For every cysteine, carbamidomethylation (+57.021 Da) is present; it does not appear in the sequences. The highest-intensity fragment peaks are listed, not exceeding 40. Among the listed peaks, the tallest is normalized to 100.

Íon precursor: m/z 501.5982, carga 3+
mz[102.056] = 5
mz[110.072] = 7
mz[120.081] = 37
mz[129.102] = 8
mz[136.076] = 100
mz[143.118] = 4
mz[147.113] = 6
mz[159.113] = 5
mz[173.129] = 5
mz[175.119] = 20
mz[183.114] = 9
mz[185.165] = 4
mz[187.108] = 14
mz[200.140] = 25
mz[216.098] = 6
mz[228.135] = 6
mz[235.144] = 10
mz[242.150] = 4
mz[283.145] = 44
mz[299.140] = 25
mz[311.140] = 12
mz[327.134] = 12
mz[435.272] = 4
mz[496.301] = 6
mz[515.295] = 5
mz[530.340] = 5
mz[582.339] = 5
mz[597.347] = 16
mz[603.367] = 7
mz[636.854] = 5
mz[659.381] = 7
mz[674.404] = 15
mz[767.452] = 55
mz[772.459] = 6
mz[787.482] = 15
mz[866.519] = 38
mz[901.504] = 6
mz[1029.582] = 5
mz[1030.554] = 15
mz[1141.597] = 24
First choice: YFYYVGLTHALR (almost certain)
Mods: none
Molecular formula: C74H103N17O17
Theoretical neutral mass: 1501.7718 Da
Backbone bonds with an ion: 7 of 11
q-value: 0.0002
Source protein: 26S proteasome regulatory subunit RPN3 (Tb11.18.0013, Q386U6)
Residues: 86-97
Peaks accounted for: 110.07 is Imm-H, 120.08 is Imm-F, 136.08 is Imm-Y, 175.12 is y1, 283.15 is a2, 299.14 is internal YY-CO, 311.14 is b2, 327.13 is internal YY, 496.30 is y4, 515.30 is y9++, 597.35 is y5, 767.45 is y7, 866.52 is y8, 1029.58 is y9

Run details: Material from Trypanosoma brucei was analysed. Experimental condition: material: cells; time: bloodstream form. Digestion enzyme: trypsin. Instrument | Q Exactive. The software merged each recognised isotope cluster into one peak at charge 1.